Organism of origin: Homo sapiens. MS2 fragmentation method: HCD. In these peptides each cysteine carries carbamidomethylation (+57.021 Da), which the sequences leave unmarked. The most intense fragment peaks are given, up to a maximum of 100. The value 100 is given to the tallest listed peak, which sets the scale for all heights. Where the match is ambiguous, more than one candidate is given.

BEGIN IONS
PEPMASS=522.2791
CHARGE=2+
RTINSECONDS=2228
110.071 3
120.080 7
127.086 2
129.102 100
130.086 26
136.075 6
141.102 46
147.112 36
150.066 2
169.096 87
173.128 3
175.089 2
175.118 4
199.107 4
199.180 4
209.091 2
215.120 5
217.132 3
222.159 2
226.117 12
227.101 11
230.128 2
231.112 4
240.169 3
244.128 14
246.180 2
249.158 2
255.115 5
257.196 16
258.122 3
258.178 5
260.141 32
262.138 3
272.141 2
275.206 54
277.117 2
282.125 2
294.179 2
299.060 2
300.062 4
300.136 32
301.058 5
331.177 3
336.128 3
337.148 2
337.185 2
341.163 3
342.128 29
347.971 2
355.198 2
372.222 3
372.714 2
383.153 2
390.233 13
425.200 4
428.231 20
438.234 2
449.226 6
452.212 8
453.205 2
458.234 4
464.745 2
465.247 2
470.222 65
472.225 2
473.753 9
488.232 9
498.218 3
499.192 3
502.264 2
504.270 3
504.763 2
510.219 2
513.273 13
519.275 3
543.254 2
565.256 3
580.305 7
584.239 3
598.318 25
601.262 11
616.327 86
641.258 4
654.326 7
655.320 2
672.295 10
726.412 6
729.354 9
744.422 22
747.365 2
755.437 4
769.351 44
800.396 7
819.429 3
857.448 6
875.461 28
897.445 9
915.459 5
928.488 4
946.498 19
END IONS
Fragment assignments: 129.102 [y1-H2O], 169.096 [b2], 616.327 [y5], 470.222 [KPED internal], 275.206 [y2], 141.102 [a2], 769.351 [b7], 147.112 [y1], 300.136 [b3], 260.141 [y4²⁺], 342.128 [PED internal], 875.461 [y7], 130.086 [y1-NH3], 598.318 [y5-H2O], 744.422 [y6], 428.231 [b4], 946.498 [y8], 257.196 [y2-H2O], 244.128 [DK internal], 390.233 [y3], 513.273 [precursor-H2O²⁺], 227.101 [PE internal], 473.753 [y8²⁺], 897.445 [b8], 654.326 [b6], 449.226 [b8²⁺], 726.412 [y6-H2O], 857.448 [y7-H2O], 258.178 [y2-NH3], 199.107 [PE-CO internal], 928.488 [y8-H2O], 372.222 [y3-H2O], 331.177 [AMK internal], 519.275 [y4], 272.141 [a3], 209.091 [PE-H2O internal], 372.714 [y6²⁺], 465.247 [y8-H2O²⁺ M+1], 355.198 [KPE internal], 438.234 [y7²⁺], 282.125 [b3-H2O], 464.745 [y8-H2O²⁺], 337.185 [KPE-H2O internal]
Best match: PAMKPEDKK (confidence 99%)
Intensity explained: 80%
Bonds covered: 8 of 8
Protein: Lysine--tRNA ligase (KARS1, Q15046)
Observed mass: 1042.544 Da